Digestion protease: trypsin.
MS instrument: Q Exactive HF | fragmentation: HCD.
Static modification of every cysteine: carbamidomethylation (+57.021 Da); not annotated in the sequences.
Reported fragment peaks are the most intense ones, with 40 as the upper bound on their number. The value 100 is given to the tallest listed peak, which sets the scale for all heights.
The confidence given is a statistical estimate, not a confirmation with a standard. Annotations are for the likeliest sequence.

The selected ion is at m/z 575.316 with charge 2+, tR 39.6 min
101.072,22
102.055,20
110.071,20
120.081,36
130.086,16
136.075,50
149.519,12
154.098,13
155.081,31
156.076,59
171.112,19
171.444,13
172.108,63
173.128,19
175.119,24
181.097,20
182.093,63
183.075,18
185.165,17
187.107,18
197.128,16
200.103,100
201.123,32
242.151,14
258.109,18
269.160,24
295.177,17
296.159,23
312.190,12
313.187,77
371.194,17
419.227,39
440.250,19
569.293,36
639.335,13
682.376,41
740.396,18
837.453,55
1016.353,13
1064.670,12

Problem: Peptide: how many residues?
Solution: A total of 10 residues.

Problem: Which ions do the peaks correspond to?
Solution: y1 +H (156.076), y2 +I (269.160), y6 (740.396), y7 +P (837.453), y7^2 (419.227), b2 +QA (200.103), b3 +I (313.187), b2-H2O (182.093), b2-NH3 (183.075), b3-H2O (295.177), b3-NH3 (296.159), a1 (101.072), a2 (172.108), int. IQ (242.151), int. QE (258.109), int. IPT (312.190), int. IQE (371.194), int. PTIQ (440.250), int. PTIQE (569.293), int. PTIQEI (682.376), immonium E (102.055), immonium H (110.071)

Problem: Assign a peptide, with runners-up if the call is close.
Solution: QAIPTIQEIH
Chance of being right: 0.99

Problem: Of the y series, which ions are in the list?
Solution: y1, y2, y6 and y7.

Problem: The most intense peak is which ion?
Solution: m/z 200.103 is labelled b2, which refers to the first 2 residues (QA), charge 1+.